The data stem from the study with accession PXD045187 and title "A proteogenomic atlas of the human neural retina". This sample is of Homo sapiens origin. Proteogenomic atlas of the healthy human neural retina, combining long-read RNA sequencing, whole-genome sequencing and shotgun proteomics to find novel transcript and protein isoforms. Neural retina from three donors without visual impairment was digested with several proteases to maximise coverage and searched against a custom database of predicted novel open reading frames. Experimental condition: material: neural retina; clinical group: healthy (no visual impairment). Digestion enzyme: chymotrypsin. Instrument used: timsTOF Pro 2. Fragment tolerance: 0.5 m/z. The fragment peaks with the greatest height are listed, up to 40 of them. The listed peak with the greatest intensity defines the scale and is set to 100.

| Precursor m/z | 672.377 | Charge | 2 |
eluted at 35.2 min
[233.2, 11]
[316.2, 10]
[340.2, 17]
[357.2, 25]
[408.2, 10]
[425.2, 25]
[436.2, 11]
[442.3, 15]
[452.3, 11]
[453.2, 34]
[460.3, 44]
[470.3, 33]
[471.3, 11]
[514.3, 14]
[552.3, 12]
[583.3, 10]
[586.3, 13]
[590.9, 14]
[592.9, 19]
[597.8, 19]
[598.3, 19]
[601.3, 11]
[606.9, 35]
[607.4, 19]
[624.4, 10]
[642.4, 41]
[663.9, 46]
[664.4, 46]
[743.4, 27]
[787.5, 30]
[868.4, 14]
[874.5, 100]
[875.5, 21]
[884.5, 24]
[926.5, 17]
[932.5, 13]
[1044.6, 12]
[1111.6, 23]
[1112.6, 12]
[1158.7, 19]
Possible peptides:
1) GQNGISDLVKVTL, probability 99%
Intensity explained: 53%; Bonds covered: 8 of 12; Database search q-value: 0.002; Order taken from the database: G1-Q2, D7-V9, K10-V11
Marked peaks: 233.2 [y2], 340.2 [b4-NH3], 357.2 [b4], 442.3 [a5 or y4-H2O], 452.3 [b5-H2O], 453.2 [b5-NH3], 460.3 [y4], 470.3 [b5], 471.3 [b5 isotope], 606.9 [b12++], 787.5 [y7], 874.5 [y8], 875.5 [y8 isotope], 884.5 [b9], 1044.6 [y10], 1111.6 [b11], 1112.6 [b11 isotope], 1158.7 [y11]